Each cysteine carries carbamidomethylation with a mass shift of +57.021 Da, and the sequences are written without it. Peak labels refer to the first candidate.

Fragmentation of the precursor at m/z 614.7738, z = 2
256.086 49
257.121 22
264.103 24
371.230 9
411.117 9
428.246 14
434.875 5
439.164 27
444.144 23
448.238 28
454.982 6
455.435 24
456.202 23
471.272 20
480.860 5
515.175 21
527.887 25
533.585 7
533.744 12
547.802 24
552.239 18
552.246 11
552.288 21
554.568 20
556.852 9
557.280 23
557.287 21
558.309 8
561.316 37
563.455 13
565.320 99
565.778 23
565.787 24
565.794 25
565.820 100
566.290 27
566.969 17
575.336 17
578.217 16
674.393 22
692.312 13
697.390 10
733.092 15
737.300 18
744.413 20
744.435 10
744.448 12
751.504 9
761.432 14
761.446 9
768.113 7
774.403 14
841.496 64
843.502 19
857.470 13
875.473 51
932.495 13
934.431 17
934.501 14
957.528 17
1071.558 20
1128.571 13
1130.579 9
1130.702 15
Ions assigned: 561.316 -> y4+ | 565.787 -> p-H3PO4++ | 566.290 -> p-H3PO4++ isotope | 761.432 -> y6+ | 857.470 -> y7-H2O+ | 875.473 -> y7+ | 932.495 -> y8+
Peptide: S(ph)EGNSLICLR, almost certain, 99%
Matched intensity: 13%; Bond coverage: 4 of 9; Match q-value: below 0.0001; Species: Homo sapiens

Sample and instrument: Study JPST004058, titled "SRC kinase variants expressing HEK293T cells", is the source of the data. The sample analysed here came from Homo sapiens. Sample conditions: strain: HEK293T; material: cell lysate; extract: TiO2 phosphopeptide enrichment; genotype: GFP only (control). Digestion protease: trypsin.